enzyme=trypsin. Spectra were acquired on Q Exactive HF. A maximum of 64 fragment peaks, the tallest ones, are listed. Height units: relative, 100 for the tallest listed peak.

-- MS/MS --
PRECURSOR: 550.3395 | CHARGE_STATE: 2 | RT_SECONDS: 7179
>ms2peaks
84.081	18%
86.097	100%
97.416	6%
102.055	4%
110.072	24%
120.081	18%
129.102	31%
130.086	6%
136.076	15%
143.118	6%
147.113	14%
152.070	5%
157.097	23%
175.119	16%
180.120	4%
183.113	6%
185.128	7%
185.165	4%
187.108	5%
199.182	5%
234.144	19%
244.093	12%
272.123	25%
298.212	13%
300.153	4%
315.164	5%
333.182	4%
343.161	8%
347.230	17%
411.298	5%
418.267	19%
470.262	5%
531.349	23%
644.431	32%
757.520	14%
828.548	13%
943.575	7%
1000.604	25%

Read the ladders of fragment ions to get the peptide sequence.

The precursor at m/z 550.3395, charge 2+, has a neutral mass of 1098.664 Da.

y ions in order from the C-terminus, measured from water plus a proton (19.018):
y1 147.113: +128.095 = K
y2 234.144: +87.031 = S
y3 347.230: +113.086 = L/I
y4 418.267: +71.037 = A
y5 531.349: +113.082 = L/I
y6 644.431: +113.082 = L/I
y7 757.520: +113.089 = L/I
y8 828.548: +71.028 = A
y9 943.575: +115.027 = D
y10 1000.604: +57.029 = G
From the last y ion to the whole peptide (MH+): 99.07 = V

The b ions, taken from the N-terminus, build up from a proton (1.007):
b? 157.097: +156.090 = tentatively R, or G + V, order unknown
b? 272.123: +115.026 = D
b? 343.161: +71.038 = A

VGDALLLAISK, calculated mass 1098.665 Da, is the peptide that was matched. Caveat: nothing in these steps tells L from I.

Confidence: confident
Identified fragments: 147.113: y1; 234.144: y2; 347.230: y3; 418.267: y4; 531.349: y5; 644.431: y6; 757.520: y7; 828.548: y8; 943.575: y9; 1000.604: y10; 157.097: b2; 272.123: b3; 343.161: b4; 130.086: y1-NH3; 129.102: a2; 315.164: a4; 185.128: int(AL); 244.093: int(GDA); 298.212: int(ALL); 300.153: int(DAL); 411.298: int(ALLL); 84.081: imm. K-NH3; 86.097: imm. L/I